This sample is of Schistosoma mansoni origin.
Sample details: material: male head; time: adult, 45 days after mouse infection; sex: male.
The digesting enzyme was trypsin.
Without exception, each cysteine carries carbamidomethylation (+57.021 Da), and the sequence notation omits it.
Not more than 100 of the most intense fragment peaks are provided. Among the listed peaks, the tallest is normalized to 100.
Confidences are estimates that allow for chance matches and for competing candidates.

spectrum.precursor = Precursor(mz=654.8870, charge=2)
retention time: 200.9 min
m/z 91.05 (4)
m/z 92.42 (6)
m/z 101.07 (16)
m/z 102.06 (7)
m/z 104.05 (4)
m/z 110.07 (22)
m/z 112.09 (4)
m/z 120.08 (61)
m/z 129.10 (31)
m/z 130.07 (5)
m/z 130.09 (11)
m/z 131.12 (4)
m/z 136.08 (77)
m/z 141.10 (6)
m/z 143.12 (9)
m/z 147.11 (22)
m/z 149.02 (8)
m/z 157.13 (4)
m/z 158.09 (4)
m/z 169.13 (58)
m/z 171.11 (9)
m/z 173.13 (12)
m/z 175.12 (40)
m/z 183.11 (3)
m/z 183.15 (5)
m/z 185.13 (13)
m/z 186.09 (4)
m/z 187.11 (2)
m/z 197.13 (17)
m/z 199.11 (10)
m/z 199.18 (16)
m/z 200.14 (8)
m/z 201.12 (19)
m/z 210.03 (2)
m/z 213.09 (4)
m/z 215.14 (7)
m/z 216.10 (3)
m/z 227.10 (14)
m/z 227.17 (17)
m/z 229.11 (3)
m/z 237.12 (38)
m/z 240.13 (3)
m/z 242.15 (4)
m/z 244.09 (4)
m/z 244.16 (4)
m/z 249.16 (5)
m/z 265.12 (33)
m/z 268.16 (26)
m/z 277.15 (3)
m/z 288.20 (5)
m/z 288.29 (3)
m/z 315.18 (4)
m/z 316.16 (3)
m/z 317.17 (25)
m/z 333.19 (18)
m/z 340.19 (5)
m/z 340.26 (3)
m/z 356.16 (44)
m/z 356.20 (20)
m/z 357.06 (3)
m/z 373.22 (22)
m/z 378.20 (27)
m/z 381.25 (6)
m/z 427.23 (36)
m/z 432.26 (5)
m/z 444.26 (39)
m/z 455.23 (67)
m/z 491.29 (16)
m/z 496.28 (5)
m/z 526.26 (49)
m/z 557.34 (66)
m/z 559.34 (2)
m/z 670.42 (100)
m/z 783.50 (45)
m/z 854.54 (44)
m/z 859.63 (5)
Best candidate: [Gln->pyro-Glu]-QFPVALILAPTR
ID confidence: 99%
Alternative assignments: none
Modifications: cyclisation to pyroglutamate on the N-terminus | Elemental formula: C63H101N15O15 | Theoretical neutral mass: 1307.7602 Da | Error: -0.5 ppm | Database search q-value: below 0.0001
Explained peaks:
101.07 immonium Q
112.09 immonium R-NH3
120.08 immonium F
143.12 VA-CO internal
157.13 AL-CO internal
158.09 y(1)-NH3
169.13 PV-CO internal
171.11 VA internal
175.12 y(1)
185.13 AL internal
197.13 PV internal
199.11 PT internal
199.18 LI-CO internal
227.17 LI internal
268.16 PVA internal
356.16 b(3)
373.22 y(3)
381.25 PVAL internal
427.23 y(4)-NH3
444.26 y(4)
455.23 b(4)
526.26 b(5)
557.34 y(5)
670.42 y(6)
783.50 y(7)
854.54 y(8)